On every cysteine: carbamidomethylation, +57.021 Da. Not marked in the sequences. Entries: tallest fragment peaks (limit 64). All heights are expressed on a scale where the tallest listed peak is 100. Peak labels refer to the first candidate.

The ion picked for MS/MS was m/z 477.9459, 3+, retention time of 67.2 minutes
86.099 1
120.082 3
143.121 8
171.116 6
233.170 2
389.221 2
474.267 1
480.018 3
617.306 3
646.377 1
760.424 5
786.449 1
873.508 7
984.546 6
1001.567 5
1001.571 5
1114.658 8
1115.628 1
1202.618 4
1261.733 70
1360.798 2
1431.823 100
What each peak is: immonium L/I 86.099; immonium F 120.082; a2 143.121; b2 171.116; internal FLQ 389.221; y5 646.377; y6 760.424; b7 786.449; y7 873.508; y8-17 984.546; y8 1001.567; y9 1114.658; y10 1261.733; y11 1360.798; parent 1431.823
Matches:
1. AVFLQLNEEKIK (99%)
Calculated monoisotopic mass: 1430.8133 Da
Mass error: +1.8 ppm
Explained intensity: 92%
Backbone bonds with an ion: 7 of 11
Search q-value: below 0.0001
Protein match: Elongation factor Ts (tsf, Q3KHB1)
Residues: 196-207
Protein's organism: Pseudomonas fluorescens
Measured neutral mass: 1430.816 Da

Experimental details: The sample material stems from Pseudomonas fluorescens. Recorded for this sample: material: cells; medium: BHI broth; time: 24 h growth; extract: whole-cell lysate, tryptic digest. Proteolysis: trypsin. Spectra were acquired on TripleTOF 6600.